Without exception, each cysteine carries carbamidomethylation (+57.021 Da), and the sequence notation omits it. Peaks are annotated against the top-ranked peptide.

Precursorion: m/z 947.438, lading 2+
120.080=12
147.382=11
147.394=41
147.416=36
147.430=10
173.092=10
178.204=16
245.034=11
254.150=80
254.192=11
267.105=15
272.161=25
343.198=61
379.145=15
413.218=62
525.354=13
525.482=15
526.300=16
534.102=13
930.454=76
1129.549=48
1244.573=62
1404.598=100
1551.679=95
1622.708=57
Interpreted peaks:
  120.080 immonium F
  173.092 b2
  254.150 b3-H2O
  272.161 b3
  343.198 b4
  379.145 internal-AFC
  413.218 y3
  526.300 y4
  930.454 y8
  1129.549 y10
  1244.573 y11
  1404.598 y12
  1551.679 y13
  1622.708 y14
Match: ATVAFCDAQSTSEIHEK (near certain)
Modifications: only the fixed ones
Molecular formula: C79H124N22O30S
Theoretical neutral mass: 1892.8574 Da

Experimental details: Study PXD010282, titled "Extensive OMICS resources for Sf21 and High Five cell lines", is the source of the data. The study covers Spodoptera frugiperda and Trichoplusia ni. The sample: strain: High Five; material: cells; extract: tryptic peptides, high pH reversed-phase prefractionated; method: MaxQuant Andromeda peak list, HCD FTMS. Digestion of the proteins employed trypsin. The peak lists were processed by MaxQuant, which moves fragments of known charge to their 1+ m/z.